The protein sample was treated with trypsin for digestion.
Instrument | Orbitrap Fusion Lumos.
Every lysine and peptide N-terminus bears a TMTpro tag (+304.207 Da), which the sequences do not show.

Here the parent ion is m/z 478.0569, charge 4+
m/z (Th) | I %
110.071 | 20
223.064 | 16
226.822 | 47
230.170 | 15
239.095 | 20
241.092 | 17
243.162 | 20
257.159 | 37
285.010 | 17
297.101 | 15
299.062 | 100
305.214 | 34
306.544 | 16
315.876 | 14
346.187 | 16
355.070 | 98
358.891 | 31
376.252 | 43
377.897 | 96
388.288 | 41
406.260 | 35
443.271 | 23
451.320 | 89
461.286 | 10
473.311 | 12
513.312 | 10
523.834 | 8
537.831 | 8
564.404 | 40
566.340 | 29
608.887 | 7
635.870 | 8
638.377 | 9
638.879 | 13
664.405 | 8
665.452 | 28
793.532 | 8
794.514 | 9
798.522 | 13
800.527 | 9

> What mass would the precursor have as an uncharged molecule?
With 1.00728 as the proton mass, (m/z − 1.00728) × 4 = 1908.198 Da.

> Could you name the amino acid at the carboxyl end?
K = lysine.

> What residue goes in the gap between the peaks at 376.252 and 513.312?
The difference is 137.060, which corresponds to histidine (H), residue mass 137.059.

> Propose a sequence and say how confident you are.
AHKEGLTLK
Conf.: 99%
Not ruled out: none close

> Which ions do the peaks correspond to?
110.071  H immonium
257.159  b2^2+
305.214  whole tag
315.876  b3^3+
358.891  b4^3+
376.252  b1
377.897  b5^3+
451.320  y1
473.311  b3^2+
513.312  b2
537.831  b4^2+
564.404  y2
566.340  b5^2+
664.405  b7-H2O^2+
665.452  y3